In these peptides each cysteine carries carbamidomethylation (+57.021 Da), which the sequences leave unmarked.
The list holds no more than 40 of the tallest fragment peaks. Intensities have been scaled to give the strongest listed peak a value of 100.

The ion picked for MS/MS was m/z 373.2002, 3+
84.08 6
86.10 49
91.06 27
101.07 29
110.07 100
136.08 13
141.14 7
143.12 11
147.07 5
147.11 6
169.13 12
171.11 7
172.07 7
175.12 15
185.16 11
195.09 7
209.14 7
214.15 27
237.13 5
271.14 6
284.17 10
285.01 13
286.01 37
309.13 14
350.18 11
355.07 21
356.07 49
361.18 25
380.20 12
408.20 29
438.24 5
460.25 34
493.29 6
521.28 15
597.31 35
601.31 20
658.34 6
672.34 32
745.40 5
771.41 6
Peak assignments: 86.10 [imm. L/I] | 110.07 [imm. H] | 172.07 [internal-GN] | 175.12 [y1] | 195.09 [b2] | 209.14 [internal-HV-CO] | 237.13 [internal-HV] | 271.14 [internal-GNV] | 309.13 [b3] | 361.18 [y3] | 380.20 [a4] | 408.20 [b4] | 460.25 [y4] | 493.29 [a5] | 521.28 [b5] | 597.31 [y5] | 658.34 [b6]
Assignment: HGNVIHVGER
Estimated confidence: secure, 99%
Modified residues: none
Chemical formula: C47H76N18O14

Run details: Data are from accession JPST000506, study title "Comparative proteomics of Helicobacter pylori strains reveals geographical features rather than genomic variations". Conditions of this sample: organism: Helicobacter pylori. Proteins were subjected to digestion with trypsin.